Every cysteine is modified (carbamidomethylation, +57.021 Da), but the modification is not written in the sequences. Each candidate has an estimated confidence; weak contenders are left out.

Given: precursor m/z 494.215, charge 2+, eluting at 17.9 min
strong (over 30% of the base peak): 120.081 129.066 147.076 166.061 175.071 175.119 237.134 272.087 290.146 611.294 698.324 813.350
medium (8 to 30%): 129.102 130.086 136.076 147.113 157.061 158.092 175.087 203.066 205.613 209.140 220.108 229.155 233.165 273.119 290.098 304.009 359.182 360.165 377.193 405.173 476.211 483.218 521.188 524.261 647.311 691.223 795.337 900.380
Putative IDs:
1. SSDSSFW(ox)R - 90%
PTMs: oxidation on W7 | Bond coverage: 7 of 7 | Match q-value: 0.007 | Protein: T-cell leukemia/lymphoma protein 1A (TCL1A, P56279) | Order not shown by the fragments: none
Explained peaks: imm F = 120.08 | a_2 = 147.08 | b_2-18 = 157.06 | y_1-17 = 158.09 | b_2 = 175.07 | y_1 = 175.12 | int SD = 203.07 | b_3-18 = 272.09 | b_3 = 290.10 | y_2-18 = 359.18 | y_2-17 = 360.17 | y_2 = 377.19 | y_3 = 524.26 | y_4 = 611.29 | y_5 = 698.32 | y_6-18 = 795.34 | y_6 = 813.35 | y_7 = 900.38

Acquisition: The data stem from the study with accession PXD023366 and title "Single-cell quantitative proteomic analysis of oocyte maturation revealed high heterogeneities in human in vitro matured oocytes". The sample analysed here came from Homo sapiens. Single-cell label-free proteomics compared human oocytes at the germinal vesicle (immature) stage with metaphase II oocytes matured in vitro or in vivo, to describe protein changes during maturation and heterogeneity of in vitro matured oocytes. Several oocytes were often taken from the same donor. Sample conditions: material: oocyte (single cell); time: metaphase II; treatment: in vivo maturation. Protease used: trypsin. The fragmentation method was HCD, and the measurements were made on Q Exactive HF.